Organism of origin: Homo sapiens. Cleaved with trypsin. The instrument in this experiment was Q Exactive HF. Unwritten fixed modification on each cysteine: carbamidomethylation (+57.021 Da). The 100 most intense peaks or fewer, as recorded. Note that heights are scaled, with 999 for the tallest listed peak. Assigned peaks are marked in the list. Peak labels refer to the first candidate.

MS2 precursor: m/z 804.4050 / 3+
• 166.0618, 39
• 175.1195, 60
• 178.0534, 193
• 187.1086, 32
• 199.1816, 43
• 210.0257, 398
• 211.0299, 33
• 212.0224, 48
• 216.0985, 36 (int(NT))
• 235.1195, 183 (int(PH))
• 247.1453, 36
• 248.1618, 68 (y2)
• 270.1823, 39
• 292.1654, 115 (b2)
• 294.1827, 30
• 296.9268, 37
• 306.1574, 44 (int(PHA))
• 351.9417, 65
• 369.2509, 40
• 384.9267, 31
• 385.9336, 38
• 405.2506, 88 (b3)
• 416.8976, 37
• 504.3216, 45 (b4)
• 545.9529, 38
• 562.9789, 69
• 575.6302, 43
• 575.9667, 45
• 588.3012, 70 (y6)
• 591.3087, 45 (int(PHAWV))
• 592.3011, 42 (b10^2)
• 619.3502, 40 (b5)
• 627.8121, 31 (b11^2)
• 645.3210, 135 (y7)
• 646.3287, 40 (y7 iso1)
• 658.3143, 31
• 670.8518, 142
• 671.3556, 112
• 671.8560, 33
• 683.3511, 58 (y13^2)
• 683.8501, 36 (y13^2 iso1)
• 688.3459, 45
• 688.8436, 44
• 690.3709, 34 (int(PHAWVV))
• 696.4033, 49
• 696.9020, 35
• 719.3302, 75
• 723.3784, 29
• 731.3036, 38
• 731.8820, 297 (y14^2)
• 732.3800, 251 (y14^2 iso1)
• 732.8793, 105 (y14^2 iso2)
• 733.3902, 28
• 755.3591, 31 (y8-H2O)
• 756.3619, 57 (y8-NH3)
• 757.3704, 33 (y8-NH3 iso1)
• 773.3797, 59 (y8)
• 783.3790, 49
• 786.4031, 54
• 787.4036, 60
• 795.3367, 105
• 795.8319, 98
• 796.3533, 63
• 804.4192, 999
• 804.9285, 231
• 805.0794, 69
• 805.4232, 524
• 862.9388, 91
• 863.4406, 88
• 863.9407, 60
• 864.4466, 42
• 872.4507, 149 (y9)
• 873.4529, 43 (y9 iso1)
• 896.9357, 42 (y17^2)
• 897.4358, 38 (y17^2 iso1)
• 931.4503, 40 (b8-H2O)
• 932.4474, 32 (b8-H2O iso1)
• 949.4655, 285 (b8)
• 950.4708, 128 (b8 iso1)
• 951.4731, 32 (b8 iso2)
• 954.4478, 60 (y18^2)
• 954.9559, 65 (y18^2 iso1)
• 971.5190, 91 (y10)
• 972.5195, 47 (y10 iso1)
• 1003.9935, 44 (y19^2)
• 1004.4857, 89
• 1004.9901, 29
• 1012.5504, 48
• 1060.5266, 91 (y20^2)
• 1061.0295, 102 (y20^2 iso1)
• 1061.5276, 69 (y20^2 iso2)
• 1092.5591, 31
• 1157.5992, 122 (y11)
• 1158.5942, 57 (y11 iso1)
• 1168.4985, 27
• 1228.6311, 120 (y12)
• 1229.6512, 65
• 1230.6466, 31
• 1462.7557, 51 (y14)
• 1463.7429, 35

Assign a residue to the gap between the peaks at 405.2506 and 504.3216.
Observed 99.0710, residue mass 99.0684, matched to valine (V).

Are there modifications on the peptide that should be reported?
No, none.

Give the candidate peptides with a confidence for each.
YKLVDNTDPHAWVVQGPGGETK (confidence 0.99)